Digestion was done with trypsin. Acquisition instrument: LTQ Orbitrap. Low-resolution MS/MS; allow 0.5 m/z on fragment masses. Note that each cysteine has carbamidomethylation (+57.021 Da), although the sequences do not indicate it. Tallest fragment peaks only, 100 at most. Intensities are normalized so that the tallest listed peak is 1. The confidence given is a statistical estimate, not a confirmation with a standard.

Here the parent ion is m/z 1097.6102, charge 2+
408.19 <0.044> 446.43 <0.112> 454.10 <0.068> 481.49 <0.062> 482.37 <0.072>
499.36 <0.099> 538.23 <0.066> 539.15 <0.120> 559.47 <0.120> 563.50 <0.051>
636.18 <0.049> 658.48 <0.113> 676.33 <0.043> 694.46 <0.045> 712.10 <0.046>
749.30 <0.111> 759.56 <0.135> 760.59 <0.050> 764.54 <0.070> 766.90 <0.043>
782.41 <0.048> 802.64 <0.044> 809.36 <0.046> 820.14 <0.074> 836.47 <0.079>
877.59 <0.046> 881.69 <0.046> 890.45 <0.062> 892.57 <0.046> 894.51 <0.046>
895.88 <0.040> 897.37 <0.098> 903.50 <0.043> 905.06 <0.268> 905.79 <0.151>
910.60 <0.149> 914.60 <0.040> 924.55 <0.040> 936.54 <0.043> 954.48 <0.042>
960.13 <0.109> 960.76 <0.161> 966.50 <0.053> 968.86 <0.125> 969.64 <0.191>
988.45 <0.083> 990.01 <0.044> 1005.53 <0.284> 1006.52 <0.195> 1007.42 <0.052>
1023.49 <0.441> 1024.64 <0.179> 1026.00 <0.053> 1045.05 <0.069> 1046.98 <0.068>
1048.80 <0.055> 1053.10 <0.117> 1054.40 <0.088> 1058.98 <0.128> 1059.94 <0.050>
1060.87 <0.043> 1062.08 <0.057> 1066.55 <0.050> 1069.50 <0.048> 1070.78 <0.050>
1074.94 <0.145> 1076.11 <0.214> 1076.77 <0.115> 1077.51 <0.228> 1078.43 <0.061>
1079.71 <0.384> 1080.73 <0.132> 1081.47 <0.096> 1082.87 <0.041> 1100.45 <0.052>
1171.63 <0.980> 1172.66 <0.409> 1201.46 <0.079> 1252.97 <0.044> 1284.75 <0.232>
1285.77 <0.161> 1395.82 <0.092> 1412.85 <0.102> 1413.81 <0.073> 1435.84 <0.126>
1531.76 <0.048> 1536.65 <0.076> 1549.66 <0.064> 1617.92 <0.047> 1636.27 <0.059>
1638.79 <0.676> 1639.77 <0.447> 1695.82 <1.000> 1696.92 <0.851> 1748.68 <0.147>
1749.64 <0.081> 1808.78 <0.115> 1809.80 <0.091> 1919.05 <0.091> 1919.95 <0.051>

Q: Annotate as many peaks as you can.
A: 446.43 is y4+; 482.37 is b5-NH3+; 499.36 is b5+; 538.23 is b6-H2O+; 539.15 is b6-NH3+; 559.47 is y5+; 636.18 is b7-NH3+; 658.48 is y6+; 759.56 is y7+; 760.59 is y7+ isotope; 764.54 is b8-H2O+; 782.41 is b8+; 820.14 is y15++; 890.45 is y8+; 892.57 is b9-H2O+; 905.06 is y17++; 910.60 is b9+; 968.86 is y18++; 1005.53 is b10-H2O+; 1023.49 is b10+; 1024.64 is b10+ isotope; 1054.40 is y20++; 1066.55 is a11+; 1077.51 is b11-NH3+; 1078.43 is b11-NH3+ isotope; 1100.45 is y10+; 1171.63 is y11+; 1172.66 is y11+ isotope; 1284.75 is y12+; 1285.77 is y12+ isotope; 1395.82 is y13-NH3+; 1412.85 is y13+; 1413.81 is y13+ isotope; 1435.84 is b14+; 1536.65 is b15+; 1617.92 is b16-H2O+; 1638.79 is y15+; 1639.77 is y15+ isotope; 1695.82 is y16+; 1696.92 is y16+ isotope; 1748.68 is b17+; 1749.64 is b17+ isotope; 1808.78 is y17+; 1809.80 is y17+ isotope; 1919.05 is b19+

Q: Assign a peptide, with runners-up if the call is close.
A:
1. SGIQLGPEQLAPLMTVLGLEK (prob. 99%)

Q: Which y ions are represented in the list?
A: y4, y5, y6, y7, y8, y10, y11, y12, y13, y15, y16, y17, y18 and y20.

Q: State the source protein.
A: Uncharacterized protein YGL041W-A, mitochondrial (YGL041W-A, P0C5N3), residues 132 to 152.

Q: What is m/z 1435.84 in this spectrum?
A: m/z: 1435.84 | Ion: b14+ | Description: the first 14 residues (SGIQLGPEQLAPLM), charge 1+